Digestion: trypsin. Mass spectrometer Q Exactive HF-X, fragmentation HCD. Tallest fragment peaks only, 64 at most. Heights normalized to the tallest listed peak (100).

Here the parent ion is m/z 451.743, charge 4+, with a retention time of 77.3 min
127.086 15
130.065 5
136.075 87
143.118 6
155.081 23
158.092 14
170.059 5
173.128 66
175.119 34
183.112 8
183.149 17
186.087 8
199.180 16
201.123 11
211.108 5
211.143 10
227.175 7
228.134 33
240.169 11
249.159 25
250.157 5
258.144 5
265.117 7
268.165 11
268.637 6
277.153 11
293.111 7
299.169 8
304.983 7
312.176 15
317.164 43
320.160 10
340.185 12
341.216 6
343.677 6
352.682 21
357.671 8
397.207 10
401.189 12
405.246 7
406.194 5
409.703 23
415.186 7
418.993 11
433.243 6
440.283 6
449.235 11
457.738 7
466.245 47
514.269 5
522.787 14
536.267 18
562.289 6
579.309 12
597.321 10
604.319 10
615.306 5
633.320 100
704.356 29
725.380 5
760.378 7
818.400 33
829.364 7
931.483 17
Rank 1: SLGPLEYILNAPSHHR [99%]
Molecular formula: C81H126N24O23
Monoisotopic mass: 1802.9428 Da
Share of listed intensity explained: 88%
Order not shown by the fragments: S1-L2, L5-E6
What each peak is: 175.119 = y1, 312.176 = y2, 449.235 = y3, 536.267 = y4, 268.637 = y4++, 633.320 = y5, 317.164 = y5++, 704.356 = y6, 352.682 = y6++, 818.400 = y7, 409.703 = y7++, 931.483 = y8, 466.245 = y8++, 522.787 = y9++, 604.319 = y10++, 725.380 = y12++, 201.123 = b2, 258.144 = b3, 597.321 = b6, 760.378 = b7, 158.092 = y1-NH3, 615.306 = y5-H2O, 343.677 = y6-H2O++, 401.189 = y7-NH3++, 514.269 = y9-NH3++, 183.112 = b2-H2O, 579.309 = b6-H2O, 173.128 = a2, 127.086 = int. GP-CO, 155.081 = int. GP, 183.149 = int. PL-CO, 186.087 = int. NA, 199.180 = int. IL-CO, 211.143 = int. PL, 227.175 = int. IL, 228.134 = int. LN, 249.159 = int. YI-CO, 265.117 = int. EY-CO, 268.165 = int. LGP, 277.153 = int. YI, 293.111 = int. EY, 299.169 = int. LNA, 340.185 = int. PLE, 341.216 = int. ILN, 397.207 = int. GPLE, 406.194 = int. LEY, 136.075 = imm(Y)